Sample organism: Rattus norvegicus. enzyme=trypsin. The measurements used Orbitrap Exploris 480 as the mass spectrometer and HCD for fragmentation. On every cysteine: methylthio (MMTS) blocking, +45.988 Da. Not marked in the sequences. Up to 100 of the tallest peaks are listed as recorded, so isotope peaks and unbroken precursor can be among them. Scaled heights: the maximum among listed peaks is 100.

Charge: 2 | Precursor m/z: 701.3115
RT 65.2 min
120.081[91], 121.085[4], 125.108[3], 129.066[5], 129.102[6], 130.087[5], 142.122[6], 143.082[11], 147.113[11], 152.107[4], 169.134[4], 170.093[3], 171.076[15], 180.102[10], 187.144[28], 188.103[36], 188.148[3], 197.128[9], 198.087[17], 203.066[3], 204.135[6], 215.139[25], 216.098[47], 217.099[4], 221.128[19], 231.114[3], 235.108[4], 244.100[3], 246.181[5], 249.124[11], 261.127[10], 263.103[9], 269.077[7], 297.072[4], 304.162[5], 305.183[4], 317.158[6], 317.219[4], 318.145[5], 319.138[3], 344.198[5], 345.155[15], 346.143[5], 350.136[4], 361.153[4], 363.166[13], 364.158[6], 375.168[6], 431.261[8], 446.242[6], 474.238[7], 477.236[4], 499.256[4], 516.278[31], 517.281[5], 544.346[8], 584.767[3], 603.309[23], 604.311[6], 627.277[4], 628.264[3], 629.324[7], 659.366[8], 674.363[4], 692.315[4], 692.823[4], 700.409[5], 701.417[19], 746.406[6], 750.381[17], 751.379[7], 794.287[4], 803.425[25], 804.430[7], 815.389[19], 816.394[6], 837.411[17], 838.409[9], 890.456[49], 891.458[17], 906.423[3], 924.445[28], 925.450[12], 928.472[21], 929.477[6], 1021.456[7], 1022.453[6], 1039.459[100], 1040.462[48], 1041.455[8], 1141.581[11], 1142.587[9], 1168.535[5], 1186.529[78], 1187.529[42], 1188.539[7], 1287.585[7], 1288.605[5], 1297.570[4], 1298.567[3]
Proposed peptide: NTFCSGSDLNAVK, 0.99
Formula: C57H92N16O21S2
Precursor mass error: +1.4 ppm
Explained intensity: 58%
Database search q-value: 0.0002
From protein: Ethylmalonyl-CoA decarboxylase (Echdc1, Q6AYG5)
Taxon: Rattus norvegicus
Ion assignments: 120.08 F immonium; 121.09 F immonium 13C; 129.10 y1-H2O; 130.09 y1-NH3; 147.11 y1; 188.10 a2; 198.09 b2-H2O; 203.07 internal-SD; 216.10 b2; 217.10 b2 13C; 221.13 internal-TF-CO; 231.11 internal-TF-H2O; 246.18 y2; 249.12 internal-TF; 269.08 internal-FC-CO; 297.07 internal-FC; 317.22 y3; 345.16 b3-H2O; 346.14 b3-NH3; 363.17 b3; 431.26 y4; 544.35 y5; 584.77 y11-H2O^2; 659.37 y6; 746.41 y7; 803.43 y8; 804.43 y8 13C; 890.46 y9; 891.46 y9 13C; 1021.46 y10-H2O; 1022.45 y10-H2O 13C; 1039.46 y10; 1040.46 y10 13C; 1186.53 y11; 1187.53 y11 13C; 1188.54 y11 13C2; 1287.59 y12
Probably mixed in: LTFDSSFSPNTGK (2+), giving 204.14 y2; 215.14 b2; 305.18 y3; 477.24 b4; 516.28 y5; 603.31 y6; 750.38 y7; 837.41 y8; 924.45 y9